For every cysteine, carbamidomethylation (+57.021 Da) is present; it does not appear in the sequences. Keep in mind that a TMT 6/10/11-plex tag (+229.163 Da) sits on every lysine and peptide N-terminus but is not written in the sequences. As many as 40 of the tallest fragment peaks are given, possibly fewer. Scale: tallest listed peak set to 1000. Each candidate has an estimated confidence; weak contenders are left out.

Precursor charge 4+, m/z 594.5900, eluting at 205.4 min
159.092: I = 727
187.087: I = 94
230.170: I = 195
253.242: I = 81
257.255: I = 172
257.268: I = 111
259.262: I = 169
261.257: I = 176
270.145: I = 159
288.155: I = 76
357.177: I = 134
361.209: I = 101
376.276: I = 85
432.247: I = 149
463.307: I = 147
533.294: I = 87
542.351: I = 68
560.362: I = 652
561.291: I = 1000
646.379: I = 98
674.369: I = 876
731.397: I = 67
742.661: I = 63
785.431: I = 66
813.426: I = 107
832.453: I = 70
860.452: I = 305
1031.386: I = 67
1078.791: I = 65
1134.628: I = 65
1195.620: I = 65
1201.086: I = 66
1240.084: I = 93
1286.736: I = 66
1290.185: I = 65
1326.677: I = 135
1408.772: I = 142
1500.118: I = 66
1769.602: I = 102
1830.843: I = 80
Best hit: MAEIWLSSLSLIQNPSK (confidence 99%)
Calculated mass: 2374.3336 Da
Mass error: -1.1 ppm
Share of listed intensity explained: 68%
Backbone bonds with an ion: 8 of 16
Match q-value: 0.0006
Protein: Vitellogenin domain-containing protein (MGAL_10B068583, A0A8B6DJL7)
Protein positions: 278-294
Organism: Mytilus galloprovincialis
Measured neutral mass: 2374.331 Da
Residues the ladder does not order: L6-N14
Peak annotations:
159.092: I = 727 <immonium W>
187.087: I = 94 <?>
230.170: I = 195 <intact tag>
253.242: I = 81 <?>
257.255: I = 172 <?>
257.268: I = 111 <?>
259.262: I = 169 <?>
261.257: I = 176 <?>
270.145: I = 159 <internal LSS-18>
288.155: I = 76 <internal LSS>
357.177: I = 134 <?>
361.209: I = 101 <b1>
376.276: I = 85 <y1>
432.247: I = 149 <b2>
463.307: I = 147 <y2>
533.294: I = 87 <a3>
542.351: I = 68 <y3-18>
560.362: I = 652 <y3>
561.291: I = 1000 <b3>
646.379: I = 98 <a4>
674.369: I = 876 <b4>
731.397: I = 67 <?>
742.661: I = 63 <?>
785.431: I = 66 <y5-17>
813.426: I = 107 <?>
832.453: I = 70 <a5>
860.452: I = 305 <b5>
1031.386: I = 67 <?>
1078.791: I = 65 <?>
1134.628: I = 65 <?>
1195.620: I = 65 <?>
1201.086: I = 66 <?>
1240.084: I = 93 <?>
1286.736: I = 66 <?>
1290.185: I = 65 <?>
1326.677: I = 135 <?>
1408.772: I = 142 <?>
1500.118: I = 66 <?>
1769.602: I = 102 <?>
1830.843: I = 80 <?>

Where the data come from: The specimen is from Mytilus galloprovincialis. Experimental condition: material: oocytes; multiplexed conditions: seawater control, DMSO 1.5 M, ethylene glycol 1.5 M, each cryoprotectant with flash freezing or monitored slow freezing; fraction: 8. Protein digestion was performed with trypsin. Recorded on LTQ Orbitrap Elite.